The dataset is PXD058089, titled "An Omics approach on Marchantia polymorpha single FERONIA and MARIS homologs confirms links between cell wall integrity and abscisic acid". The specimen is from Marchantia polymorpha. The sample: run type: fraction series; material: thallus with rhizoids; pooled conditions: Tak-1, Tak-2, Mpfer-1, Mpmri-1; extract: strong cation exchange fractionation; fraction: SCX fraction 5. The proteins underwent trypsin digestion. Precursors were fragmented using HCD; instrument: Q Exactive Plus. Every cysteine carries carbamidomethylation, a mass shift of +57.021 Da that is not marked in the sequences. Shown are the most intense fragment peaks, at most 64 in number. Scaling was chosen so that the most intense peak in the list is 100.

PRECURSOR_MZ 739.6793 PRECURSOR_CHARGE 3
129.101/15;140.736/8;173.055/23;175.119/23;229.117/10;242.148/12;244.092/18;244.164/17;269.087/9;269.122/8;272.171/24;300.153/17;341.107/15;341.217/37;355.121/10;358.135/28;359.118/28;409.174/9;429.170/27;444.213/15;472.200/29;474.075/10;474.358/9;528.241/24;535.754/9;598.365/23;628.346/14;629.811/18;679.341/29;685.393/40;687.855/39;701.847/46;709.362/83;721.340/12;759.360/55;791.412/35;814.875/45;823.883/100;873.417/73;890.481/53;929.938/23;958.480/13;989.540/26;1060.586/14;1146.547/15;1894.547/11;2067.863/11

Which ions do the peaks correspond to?
175.119,y1
598.365,y5
685.393,y6
701.847,y14^2
759.360,y15^2
823.883,y16^2
873.417,y17^2
173.055,b2
244.092,b3
359.118,b4
472.200,b5
814.875,y16-H2O^2
341.107,b4-H2O
229.117,internal DL
300.153,internal ADL

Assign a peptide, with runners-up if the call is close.
GDADLVEN(+0.98)GAQTSSADSPPTKR
Confidence in the match: 0.98
Other candidates: nothing close